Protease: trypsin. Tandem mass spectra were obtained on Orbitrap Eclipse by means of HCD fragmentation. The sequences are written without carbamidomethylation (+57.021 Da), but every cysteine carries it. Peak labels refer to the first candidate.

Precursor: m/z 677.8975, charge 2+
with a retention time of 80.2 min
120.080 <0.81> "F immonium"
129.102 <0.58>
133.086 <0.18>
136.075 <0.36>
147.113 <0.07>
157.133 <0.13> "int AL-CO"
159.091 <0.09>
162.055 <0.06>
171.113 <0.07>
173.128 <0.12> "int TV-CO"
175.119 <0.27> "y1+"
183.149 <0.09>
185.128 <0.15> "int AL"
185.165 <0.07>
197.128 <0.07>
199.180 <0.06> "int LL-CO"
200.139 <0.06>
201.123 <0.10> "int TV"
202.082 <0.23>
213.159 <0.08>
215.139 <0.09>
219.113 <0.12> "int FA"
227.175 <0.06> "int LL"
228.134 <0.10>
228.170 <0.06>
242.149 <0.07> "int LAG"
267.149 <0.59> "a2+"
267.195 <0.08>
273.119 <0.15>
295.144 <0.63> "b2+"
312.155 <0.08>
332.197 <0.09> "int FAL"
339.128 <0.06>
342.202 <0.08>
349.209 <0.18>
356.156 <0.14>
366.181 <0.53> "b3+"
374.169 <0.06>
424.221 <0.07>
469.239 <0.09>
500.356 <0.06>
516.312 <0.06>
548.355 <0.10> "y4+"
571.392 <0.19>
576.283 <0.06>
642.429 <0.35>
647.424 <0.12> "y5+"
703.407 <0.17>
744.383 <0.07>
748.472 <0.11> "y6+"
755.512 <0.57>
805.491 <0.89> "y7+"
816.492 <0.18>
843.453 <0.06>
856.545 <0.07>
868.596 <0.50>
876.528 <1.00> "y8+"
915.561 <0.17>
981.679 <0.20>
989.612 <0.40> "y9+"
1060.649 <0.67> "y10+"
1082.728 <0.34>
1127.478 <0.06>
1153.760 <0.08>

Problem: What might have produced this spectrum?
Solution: FFALAGTVFLLR
Est. probability: 0.99
Probably mixed in: NSATLLLAALIVR/2 at m/z 677.92, with 202.08: b2+; 273.12: b3+; 374.17: b4+; 500.36: y4+; 571.39: y5+; 642.43: y6+; 755.51: y7+; 868.60: y8+; 981.68: y9+; 1082.73: y10+; 1153.76: y11+